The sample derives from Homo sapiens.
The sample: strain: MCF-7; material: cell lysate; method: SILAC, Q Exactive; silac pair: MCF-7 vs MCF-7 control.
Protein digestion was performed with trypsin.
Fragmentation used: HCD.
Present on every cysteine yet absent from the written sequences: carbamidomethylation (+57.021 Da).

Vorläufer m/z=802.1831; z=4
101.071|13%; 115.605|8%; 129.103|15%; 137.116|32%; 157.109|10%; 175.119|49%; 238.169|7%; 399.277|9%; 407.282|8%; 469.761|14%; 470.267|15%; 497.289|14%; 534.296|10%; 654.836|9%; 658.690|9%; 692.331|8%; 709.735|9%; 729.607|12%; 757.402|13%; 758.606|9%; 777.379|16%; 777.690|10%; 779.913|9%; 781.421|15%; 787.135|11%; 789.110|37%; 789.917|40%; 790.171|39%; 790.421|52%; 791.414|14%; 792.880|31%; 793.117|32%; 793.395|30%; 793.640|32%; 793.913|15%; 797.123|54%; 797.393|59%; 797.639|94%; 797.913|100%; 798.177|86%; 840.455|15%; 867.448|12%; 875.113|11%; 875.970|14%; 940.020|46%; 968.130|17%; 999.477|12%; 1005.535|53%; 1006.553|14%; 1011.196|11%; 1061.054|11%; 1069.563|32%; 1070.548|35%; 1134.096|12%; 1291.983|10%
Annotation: [(175.12, "y1"), (469.76, "y7²⁺"), (875.97, "y14²⁺"), (940.02, "y15²⁺"), (1069.56, "y17²⁺"), (497.29, "b4"), (840.46, "b7"), (470.27, "b8²⁺"), (534.30, "b9²⁺"), (1005.54, "b17²⁺"), (1134.10, "b19²⁺"), (157.11, "y1-H2O"), (867.45, "y14-NH3²⁺"), (654.84, "b11-H2O²⁺"), (1061.05, "b18-H2O²⁺"), (101.07, "immonium Q")]
Potential peptides:
1. RKPDTIEVQQMKAQAREEKHQKQLER with an M+1 precursor: 0.90
Modified residues: none
Calculated mass: 3203.6946 Da
Cleavages seen: 9 of 25